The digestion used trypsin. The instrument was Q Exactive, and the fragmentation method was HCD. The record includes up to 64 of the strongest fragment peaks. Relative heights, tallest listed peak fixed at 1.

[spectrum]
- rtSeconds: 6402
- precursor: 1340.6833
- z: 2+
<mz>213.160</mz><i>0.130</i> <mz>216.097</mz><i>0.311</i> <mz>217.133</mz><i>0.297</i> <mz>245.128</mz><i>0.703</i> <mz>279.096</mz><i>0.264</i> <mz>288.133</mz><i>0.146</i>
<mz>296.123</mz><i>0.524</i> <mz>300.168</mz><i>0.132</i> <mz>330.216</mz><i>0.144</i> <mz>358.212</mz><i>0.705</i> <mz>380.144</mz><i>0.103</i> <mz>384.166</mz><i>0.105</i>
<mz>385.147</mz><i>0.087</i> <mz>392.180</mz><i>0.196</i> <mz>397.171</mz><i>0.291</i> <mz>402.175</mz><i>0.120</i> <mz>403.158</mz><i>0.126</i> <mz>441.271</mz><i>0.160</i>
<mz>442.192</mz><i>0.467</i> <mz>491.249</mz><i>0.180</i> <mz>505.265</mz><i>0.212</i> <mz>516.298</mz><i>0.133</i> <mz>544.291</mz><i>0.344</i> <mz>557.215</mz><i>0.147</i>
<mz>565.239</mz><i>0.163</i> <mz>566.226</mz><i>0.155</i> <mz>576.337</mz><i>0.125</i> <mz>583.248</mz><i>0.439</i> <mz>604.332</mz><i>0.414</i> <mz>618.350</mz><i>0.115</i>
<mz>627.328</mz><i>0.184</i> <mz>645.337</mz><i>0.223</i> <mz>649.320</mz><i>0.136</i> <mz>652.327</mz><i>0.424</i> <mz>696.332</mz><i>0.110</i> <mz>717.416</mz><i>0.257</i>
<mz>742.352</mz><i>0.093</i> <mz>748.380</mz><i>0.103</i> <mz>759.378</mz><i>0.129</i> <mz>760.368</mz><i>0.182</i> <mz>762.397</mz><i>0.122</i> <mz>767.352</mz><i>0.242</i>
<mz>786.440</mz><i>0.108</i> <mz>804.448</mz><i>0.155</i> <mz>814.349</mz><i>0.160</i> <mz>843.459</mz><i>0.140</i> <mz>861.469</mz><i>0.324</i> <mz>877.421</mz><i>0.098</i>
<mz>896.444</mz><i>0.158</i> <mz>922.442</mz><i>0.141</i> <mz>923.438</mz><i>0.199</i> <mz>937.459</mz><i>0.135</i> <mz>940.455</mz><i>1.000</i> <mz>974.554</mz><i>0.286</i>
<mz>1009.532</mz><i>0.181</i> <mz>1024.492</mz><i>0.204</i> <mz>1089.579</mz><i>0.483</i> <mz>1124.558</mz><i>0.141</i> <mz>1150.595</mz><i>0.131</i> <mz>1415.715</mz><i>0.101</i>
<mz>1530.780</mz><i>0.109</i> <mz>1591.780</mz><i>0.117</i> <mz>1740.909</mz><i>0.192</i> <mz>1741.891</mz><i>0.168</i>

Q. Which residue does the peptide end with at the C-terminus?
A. Y (tyrosine).

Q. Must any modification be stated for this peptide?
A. Nope.

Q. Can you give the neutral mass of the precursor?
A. It is 2679.352 Da, since (m/z − 1.00728) × 2 gives that value.

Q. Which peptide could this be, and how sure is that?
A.
1. IVLDYLSGLDPTQDPIPFIWTNY [high, 99%]

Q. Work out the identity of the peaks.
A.
mz,ion
296.123,y(2)
397.171,y(3)
583.248,y(4)
696.332,y(5)
940.455,y(7)
1150.595,y(9)
1591.780,y(13)
213.160,b(2)
441.271,b(4)
604.332,b(5)
717.416,b(6)
804.448,b(7)
861.469,b(8)
974.554,b(9)
1089.579,b(10)
1530.780,b(14)
1740.909,b(16)
279.096,y(2)-17
380.144,y(3)-17
565.239,y(4)-18
566.226,y(4)-17
922.442,y(7)-18
786.440,b(7)-18
843.459,b(8)-18
576.337,a(5)
216.097,internal-TN
217.133,internal-PF-28
245.128,internal-PF
288.133,internal-WT
300.168,internal-IW
358.212,internal-IPF
384.166,internal-WTN-18
392.180,internal-LDY
402.175,internal-WTN
442.192,internal-DPTQ
491.249,internal-VLDY
505.265,internal-LDYL
544.291,internal-PFIW
645.337,internal-PFIWT
652.327,internal-PTQDPI
759.378,internal-PFIWTN

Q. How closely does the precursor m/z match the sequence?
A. Taking 1340.6809 as the calculated m/z, the error equals +1.8 ppm.

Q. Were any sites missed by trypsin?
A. No, none.